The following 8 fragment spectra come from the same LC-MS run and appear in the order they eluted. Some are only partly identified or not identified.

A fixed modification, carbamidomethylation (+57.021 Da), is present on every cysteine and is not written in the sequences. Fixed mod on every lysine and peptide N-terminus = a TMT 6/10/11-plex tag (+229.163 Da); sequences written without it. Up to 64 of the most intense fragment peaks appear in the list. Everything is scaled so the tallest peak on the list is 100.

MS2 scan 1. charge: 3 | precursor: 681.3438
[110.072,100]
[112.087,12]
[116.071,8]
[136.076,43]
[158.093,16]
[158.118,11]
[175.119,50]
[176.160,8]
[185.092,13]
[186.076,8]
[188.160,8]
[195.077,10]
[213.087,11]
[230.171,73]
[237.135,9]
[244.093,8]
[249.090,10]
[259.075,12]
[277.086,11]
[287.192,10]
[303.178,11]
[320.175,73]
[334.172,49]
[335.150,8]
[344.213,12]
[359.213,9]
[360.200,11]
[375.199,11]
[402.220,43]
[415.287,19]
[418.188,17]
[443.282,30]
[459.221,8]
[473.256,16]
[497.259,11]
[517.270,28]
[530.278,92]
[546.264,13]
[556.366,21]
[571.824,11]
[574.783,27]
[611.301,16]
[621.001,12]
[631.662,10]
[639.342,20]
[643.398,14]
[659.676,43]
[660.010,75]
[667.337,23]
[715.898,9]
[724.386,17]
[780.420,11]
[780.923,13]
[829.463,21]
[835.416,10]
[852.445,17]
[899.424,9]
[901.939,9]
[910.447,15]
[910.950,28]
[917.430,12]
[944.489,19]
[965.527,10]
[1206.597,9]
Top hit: GGVLSADDKEEM[Oxidation]CR as its M+1 isotope
Assignment confidence: 99%
Could also be: none
Elemental formula: C77[13C]8H143N21[15N]2O30S2
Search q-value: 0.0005
Protein's organism: Mus musculus
Peak annotations: y1+ 175.119; y2+ 335.150; b1+ 287.192; b2+ 344.213; b3+ 443.282; b4+ 556.366; b5+ 643.398; b7+ 829.463; b8+ 944.489; b10++ 715.898; b11++ 780.420; y1-NH3+ 158.093; y3-CH4SO+ 418.188; a3+ 415.287; precursor-CH4SO+++ 659.676; immonium R-NH3 112.087; intact tag 230.171; precursor-CH4SO+++ 13C 660.010; b11++ 13C 780.923

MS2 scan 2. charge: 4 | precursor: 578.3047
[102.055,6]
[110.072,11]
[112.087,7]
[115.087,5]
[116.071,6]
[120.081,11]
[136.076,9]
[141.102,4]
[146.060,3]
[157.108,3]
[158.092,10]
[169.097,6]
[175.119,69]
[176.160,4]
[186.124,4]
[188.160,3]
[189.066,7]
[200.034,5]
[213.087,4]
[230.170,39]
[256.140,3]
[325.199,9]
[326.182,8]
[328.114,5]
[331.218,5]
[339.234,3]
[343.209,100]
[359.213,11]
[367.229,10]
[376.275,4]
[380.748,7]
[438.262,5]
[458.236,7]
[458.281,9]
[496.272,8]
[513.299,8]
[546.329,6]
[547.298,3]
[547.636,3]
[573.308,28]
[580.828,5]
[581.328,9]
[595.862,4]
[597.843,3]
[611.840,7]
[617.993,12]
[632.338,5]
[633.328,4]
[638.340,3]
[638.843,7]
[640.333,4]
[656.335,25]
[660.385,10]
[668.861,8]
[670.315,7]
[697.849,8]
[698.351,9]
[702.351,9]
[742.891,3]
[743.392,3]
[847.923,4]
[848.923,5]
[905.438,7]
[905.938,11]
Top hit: EVDEYKNFRPDDPAR as its M+1 isotope
Assignment confidence: 99%
Could also be: none
Elemental formula: C96[13C]8H159N25[15N]2O32
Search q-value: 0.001
Protein's organism: Mus musculus
Peak annotations: y1+ 175.119; y3+ 343.209; y4+ 458.236; y6+ 670.315; b1+ 359.213; b2+ 458.281; b3+ 573.308; b4+ 702.351; b6++ 611.840; b7++ 668.861; b9+++ 547.298; b11+++ 617.993; b12+++ 656.335; y1-H2O+ 157.108; y1-NH3+ 158.092; y3-H2O+ 325.199; y3-NH3+ 326.182; a1+ 331.218; int PA-CO 141.102; int PA 169.097; int PD 213.087; int PDD 328.114; immonium E 102.055; immonium R-NH3 112.087; immonium F 120.081; immonium Y 136.076; intact tag 230.170; b9+++ 13C 547.636

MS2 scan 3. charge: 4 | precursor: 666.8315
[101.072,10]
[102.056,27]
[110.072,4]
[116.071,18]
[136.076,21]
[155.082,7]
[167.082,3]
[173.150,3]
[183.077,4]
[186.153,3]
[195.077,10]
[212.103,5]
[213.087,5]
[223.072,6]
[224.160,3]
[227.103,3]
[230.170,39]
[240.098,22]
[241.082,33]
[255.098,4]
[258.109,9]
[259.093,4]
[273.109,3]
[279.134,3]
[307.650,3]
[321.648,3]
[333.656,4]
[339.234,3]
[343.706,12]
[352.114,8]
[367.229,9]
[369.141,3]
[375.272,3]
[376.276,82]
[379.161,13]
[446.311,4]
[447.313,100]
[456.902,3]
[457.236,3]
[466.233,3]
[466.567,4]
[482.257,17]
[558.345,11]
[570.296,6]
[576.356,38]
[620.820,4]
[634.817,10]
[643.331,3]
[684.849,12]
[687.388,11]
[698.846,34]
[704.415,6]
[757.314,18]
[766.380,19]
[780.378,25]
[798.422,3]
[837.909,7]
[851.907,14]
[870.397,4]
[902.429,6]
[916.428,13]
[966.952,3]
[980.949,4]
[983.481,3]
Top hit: HDCDLLREQYE[Methyl]EEQEAK
Assignment confidence: 80%
Could also be: none
Peak annotations: y1+ 376.276; y2+ 447.313; y2++ 224.160; y3+ 576.356; y4+ 704.415; b1+ 367.229; b2+ 482.257; b3++ 321.648; b4+ 757.314; b4++ 379.161; b5+ 870.397; b6+ 983.481; b7++ 570.296; b8++ 634.817; b9++ 698.846; b9+++ 466.233; b10++ 780.378; b11++ 851.907; b12++ 916.428; b13++ 980.949; y3-H2O+ 558.345; y4-NH3+ 687.388; y4-H2O++ 343.706; a1+ 339.234; int EQ-H2O 240.098; int EE-H2O 241.082; int E[Methyl]E-H2O 255.098; int EQ 258.109; int EE 259.093; int E[Methyl]E 273.109; immonium Q 101.072; immonium E 102.056; immonium H 110.072; immonium Y 136.076; intact tag 230.170; b9+++ 13C 466.567

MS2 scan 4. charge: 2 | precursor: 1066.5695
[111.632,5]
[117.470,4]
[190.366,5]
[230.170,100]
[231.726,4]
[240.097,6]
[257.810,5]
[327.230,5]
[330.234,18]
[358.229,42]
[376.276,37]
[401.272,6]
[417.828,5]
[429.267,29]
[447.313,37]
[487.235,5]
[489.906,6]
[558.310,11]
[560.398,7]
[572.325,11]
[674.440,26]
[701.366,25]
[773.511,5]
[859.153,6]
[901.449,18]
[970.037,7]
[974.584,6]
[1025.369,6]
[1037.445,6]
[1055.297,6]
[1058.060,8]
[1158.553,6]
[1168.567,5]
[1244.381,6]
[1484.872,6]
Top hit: QAE[Methyl]EAEEQSNVNLAK
Assignment confidence: 45%
Could also be: QAEE[Methyl]AEEQSNVNLAK - 45%
These differ only in where the modification sits.
Peak annotations under the best match: y1+ 376.276; y2+ 447.313; y3+ 560.398; y4+ 674.440; y5+ 773.511; y7+ 974.584; b1+ 358.229; b2+ 429.267; b3+ 572.325; b4+ 701.366; b6+ 901.449; b8+ 1158.553; a1+ 330.234; a2+ 401.272; precursor-NH3++ 1058.060; intact tag 230.170

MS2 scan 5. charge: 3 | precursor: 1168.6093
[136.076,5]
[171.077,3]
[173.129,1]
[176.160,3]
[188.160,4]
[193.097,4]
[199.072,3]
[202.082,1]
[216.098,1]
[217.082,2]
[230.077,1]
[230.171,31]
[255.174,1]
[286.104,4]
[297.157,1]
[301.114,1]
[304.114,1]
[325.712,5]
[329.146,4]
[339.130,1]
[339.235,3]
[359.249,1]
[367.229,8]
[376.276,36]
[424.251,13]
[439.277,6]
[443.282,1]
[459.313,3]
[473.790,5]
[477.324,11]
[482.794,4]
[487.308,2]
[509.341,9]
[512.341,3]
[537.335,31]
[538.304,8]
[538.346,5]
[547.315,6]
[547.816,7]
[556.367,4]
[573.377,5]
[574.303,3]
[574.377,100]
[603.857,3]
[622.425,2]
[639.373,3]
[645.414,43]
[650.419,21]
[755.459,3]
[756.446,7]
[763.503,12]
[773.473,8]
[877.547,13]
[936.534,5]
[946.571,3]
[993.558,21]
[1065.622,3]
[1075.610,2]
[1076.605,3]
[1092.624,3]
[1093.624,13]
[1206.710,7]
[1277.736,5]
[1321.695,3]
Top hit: HGIILNSEIATNGETSDTVNDVGYQAPTK as its M+1 isotope
Assignment confidence: 90%
Could also be: HGIILNSEIATN[Deamidated]GETSDTVNDVGYQAPTK - 10%
Either deamidation, or the instrument picked a heavier isotope.
Elemental formula: C145[13C]8H246N38[15N]2O53
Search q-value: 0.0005
Protein's organism: Mus musculus
Peak annotations under the best match: y1+ 376.276; y2+ 477.324; y3+ 574.377; y4+ 645.414; y5+ 773.473; y6+ 936.534; y7+ 993.558; y8+ 1092.624; y10+ 1321.695; b1+ 367.229; b2+ 424.251; b3+ 537.335; b4+ 650.419; b4++ 325.712; b5+ 763.503; b6+ 877.547; b6++ 439.277; b7++ 482.794; b8+ 1093.624; b8++ 547.315; b9+ 1206.710; b9++ 603.857; b10+ 1277.736; b10++ 639.373; y1-NH3+ 359.249; y2-H2O+ 459.313; y3-H2O+ 556.367; y5-H2O+ 755.459; y5-NH3+ 756.446; b7-H2O+ 946.571; b7-H2O++ 473.790; b8-H2O+ 1075.610; b8-H2O++ 538.304; a1+ 339.235; a3+ 509.341; a4+ 622.425; a8+ 1065.622; int SE-H2O 199.072; int NS 202.082; int TN 216.098; int SE 217.082; int ND 230.077; int TSD-H2O 286.104; int QAP 297.157; int NGE 301.114; int TSD 304.114; int VND 329.146; immonium Y 136.076; intact tag 230.171; b8++ 13C 547.816; b8-H2O+ 13C 1076.605

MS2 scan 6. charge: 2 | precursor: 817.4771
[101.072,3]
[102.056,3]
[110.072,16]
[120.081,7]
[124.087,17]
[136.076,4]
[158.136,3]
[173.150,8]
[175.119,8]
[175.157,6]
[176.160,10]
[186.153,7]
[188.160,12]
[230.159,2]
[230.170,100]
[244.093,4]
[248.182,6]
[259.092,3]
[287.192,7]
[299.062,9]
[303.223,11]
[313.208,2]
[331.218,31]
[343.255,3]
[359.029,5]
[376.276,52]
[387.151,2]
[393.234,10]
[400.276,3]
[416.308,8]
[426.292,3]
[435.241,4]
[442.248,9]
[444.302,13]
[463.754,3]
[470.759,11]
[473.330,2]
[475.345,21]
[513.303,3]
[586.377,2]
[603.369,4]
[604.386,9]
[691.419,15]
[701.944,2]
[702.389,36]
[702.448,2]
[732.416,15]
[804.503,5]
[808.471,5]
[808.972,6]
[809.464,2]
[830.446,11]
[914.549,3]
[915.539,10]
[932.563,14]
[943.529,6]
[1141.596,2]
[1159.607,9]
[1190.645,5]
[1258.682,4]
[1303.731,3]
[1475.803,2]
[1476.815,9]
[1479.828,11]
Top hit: TLE[Methyl]DQLSEVK
Assignment confidence: 75%
Could also be: TLED[Methyl]QLSEVK - 15%
These differ only in where the modification sits.
Protein's organism: Mus musculus
Peak annotations under the best match: y1+ 376.276; y2+ 475.345; y3+ 604.386; y4+ 691.419; y5+ 804.503; y6+ 932.563; y8+ 1190.645; y9+ 1303.731; b1+ 331.218; b2+ 444.302; b4+ 702.389; b5+ 830.446; b6+ 943.529; b8+ 1159.607; b9+ 1258.682; y3-H2O+ 586.377; y6-H2O+ 914.549; y6-NH3+ 915.539; b2-H2O+ 426.292; b8-H2O+ 1141.596; a1+ 303.223; a2+ 416.308; precursor-H2O++ 808.471; int DQ 244.093; int E[Methyl]D 259.092; int E[Methyl]DQ 387.151; immonium Q 101.072; immonium E 102.056; intact tag 230.170; precursor-H2O++ 13C 808.972

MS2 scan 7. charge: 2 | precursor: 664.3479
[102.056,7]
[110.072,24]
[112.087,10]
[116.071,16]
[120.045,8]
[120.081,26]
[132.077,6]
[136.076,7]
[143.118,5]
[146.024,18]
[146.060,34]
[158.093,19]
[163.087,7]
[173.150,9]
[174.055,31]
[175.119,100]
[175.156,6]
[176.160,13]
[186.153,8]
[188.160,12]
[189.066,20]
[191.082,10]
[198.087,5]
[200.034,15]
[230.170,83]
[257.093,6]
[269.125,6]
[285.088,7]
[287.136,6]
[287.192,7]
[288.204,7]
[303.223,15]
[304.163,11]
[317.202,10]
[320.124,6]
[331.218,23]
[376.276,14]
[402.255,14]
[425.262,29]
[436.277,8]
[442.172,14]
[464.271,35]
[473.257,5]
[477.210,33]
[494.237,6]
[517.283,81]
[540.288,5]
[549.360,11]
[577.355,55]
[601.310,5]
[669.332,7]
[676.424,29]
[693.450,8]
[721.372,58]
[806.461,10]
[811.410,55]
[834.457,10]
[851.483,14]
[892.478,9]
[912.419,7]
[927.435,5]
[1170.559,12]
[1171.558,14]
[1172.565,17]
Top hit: TADFGIW[Trp->Kynurenin]ER
Assignment confidence: 90%
Could also be: none
Elemental formula: C57[13C]4H91N14[15N]O18
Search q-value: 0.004
Protein's organism: Mus musculus
Peak annotations: y1+ 175.119; y2+ 304.163; y3+ 494.237; y6+ 811.410; b1+ 331.218; b2+ 402.255; b3+ 517.283; b5+ 721.372; b6+ 834.457; y1-NH3+ 158.093; y2-NH3+ 287.136; y3-NH3+ 477.210; a1+ 303.223; a6+ 806.461; int DFG 320.124; immonium E 102.056; immonium R-NH3 112.087; immonium F 120.081; intact tag 230.170

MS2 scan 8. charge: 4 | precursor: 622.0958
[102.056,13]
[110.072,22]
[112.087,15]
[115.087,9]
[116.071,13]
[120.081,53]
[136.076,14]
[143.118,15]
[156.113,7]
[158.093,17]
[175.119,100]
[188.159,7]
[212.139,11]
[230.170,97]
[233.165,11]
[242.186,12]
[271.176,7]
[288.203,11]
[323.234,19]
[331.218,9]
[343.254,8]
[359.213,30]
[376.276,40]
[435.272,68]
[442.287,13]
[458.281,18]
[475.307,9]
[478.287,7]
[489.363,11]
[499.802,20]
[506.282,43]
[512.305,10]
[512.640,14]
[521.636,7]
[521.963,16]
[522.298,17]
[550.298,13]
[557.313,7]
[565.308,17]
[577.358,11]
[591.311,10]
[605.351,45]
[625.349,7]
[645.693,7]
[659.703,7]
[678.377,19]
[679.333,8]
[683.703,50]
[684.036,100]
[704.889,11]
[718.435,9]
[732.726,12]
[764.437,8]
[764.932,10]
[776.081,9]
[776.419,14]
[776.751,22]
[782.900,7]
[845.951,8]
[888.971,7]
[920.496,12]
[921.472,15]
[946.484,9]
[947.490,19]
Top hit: EFVISDRKELEEDFIR as its M+2 isotope
Assignment confidence: 99%
Could also be: none
Elemental formula: C106[13C]8H181N25[15N]2O34
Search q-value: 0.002
Protein's organism: Mus musculus
Peak annotations: y1+ 175.119; y2+ 288.203; y3+ 435.272; y4+ 550.298; y7+ 921.472; y10+++ 521.963; b1+ 359.213; b2+ 506.282; b3+ 605.351; b4+ 718.435; b6+ 920.496; b9+++ 521.636; b13+++ 683.703; b14+++ 732.726; y1-NH3+ 158.093; y2-NH3+ 271.176; a1+ 331.218; a2+ 478.287; a3+ 577.358; immonium E 102.056; immonium R-NH3 112.087; immonium F 120.081; intact tag 230.170; y10+++ 13C 522.298; b13+++ 13C 684.036

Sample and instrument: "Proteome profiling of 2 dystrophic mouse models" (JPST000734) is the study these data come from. The specimen is from Mus musculus. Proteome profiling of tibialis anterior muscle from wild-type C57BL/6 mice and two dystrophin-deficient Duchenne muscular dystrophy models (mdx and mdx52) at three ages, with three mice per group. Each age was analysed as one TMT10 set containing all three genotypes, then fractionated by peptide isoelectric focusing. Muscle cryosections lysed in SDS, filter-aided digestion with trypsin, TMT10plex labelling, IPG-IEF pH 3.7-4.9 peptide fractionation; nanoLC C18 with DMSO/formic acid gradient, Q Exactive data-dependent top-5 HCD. The digestion used trypsin. Data were collected with HCD fragmentation on Q Exactive.